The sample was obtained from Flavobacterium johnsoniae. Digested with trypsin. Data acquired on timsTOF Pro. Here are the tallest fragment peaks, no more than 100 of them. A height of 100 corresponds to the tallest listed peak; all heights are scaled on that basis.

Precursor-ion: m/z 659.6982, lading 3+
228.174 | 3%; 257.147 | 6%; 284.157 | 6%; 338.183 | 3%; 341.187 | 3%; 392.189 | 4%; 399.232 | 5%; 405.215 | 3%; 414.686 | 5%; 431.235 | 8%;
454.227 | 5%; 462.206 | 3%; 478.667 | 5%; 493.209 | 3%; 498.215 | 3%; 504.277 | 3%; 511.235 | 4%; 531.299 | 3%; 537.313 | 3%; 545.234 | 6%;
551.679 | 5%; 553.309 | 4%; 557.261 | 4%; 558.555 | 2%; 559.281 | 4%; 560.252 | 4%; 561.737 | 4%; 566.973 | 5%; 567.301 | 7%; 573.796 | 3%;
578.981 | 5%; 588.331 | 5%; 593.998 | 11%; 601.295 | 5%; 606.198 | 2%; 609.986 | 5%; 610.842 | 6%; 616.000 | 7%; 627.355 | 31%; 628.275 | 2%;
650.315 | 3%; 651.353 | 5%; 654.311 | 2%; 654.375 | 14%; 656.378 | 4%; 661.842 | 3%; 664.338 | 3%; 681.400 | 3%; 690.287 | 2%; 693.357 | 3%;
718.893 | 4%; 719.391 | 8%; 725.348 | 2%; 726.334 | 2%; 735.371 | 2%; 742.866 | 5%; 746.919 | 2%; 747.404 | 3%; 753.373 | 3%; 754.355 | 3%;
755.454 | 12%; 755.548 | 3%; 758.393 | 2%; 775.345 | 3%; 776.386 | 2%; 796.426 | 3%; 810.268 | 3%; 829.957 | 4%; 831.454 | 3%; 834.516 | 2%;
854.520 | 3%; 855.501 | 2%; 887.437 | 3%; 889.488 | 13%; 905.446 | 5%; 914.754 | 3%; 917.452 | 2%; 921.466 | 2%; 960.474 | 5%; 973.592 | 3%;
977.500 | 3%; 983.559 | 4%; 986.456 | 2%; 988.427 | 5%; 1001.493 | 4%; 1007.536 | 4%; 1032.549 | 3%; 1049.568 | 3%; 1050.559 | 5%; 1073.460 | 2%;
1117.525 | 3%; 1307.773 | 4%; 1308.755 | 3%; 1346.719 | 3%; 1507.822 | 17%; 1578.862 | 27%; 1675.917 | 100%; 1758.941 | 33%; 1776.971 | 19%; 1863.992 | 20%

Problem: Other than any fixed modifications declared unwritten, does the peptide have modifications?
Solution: None.

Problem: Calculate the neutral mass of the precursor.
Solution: Subtract 1.00728 from the m/z and multiply the result by 3: 1976.073 Da.

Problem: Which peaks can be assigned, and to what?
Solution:
* 431.235 = y(3) +QQR
* 627.355 = y(5) +PV
* 755.454 = y(6) +K
* 854.520 = y(7) +V
* 983.559 = y(8) +E
* 654.375 = y(11)++ +PVQ
* 718.893 = y(12)++ +E
* 1507.822 = y(13) +A
* 1578.862 = y(14) +A
* 1675.917 = y(15) +P
* 1776.971 = y(16) +T
* 1863.992 = y(17) +S
* 257.147 = y(4)-NH3++
* 829.957 = y(15)-NH3++
* 1758.941 = y(16)-H2O
* 284.157 = b(3)-H2O
* 977.500 = b(10)-NH3
* 454.227 = int. EPVQ

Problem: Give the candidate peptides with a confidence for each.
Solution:
- ISTPAAEPVQEVKPVQQR [high]

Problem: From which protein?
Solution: Cell division protein FtsZ (ftsZ, A5FIX1), residues 434 to 451.

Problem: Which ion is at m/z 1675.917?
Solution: m/z 1675.917 is due to y(15), that is, the last 15 residues (PAAEPVQEVKPVQQR), charge 1+.

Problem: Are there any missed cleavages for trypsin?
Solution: Missed sites: 0.

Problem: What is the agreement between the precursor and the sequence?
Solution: The calculated m/z equals 659.6970; accordingly, the error equals +1.9 ppm.